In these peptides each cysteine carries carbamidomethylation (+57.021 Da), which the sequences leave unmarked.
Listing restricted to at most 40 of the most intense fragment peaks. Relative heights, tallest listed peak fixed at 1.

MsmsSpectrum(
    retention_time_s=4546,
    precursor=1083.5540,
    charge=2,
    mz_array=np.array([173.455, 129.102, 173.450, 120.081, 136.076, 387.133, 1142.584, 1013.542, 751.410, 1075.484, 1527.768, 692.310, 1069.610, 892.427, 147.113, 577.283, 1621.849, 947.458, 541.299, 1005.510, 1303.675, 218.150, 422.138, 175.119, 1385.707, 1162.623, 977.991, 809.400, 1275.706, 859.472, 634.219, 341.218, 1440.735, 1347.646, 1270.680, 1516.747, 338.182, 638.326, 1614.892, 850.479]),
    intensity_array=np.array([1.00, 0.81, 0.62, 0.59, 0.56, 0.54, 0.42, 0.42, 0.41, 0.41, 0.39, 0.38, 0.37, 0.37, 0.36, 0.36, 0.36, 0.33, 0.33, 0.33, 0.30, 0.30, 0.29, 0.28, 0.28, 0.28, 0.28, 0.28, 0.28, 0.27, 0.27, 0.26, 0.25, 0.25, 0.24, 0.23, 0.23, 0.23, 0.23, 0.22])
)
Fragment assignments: 120.081 Imm-F, 129.102 y1-18, 136.076 Imm-Y, 147.113 y1, 387.133 b3-18, 859.472 y8, 1069.610 y10, 1614.892 y15
Peptide: EM(ox)QFPLYATPLPLGM(ox)IANK
Confidence: tentative

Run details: The study covers Sulfurospirillum multivorans and Sulfurospirillum cavolei NBRC 109482. Proteomics of Sulfurospirillum multivorans and Sulfurospirillum cavolei to study fermentative hydrogen production. Cells were grown on pyruvate alone (fermentation) or pyruvate with fumarate as electron acceptor (respiration), and their proteomes were compared to identify the hydrogenase and enzymes involved in fermentation. Recorded for this sample: material: cells; extract: crude extract, short SDS gel cleanup. The digest was prepared with trypsin. Mass spectrometer: Orbitrap Fusion. Fragmentation method: HCD.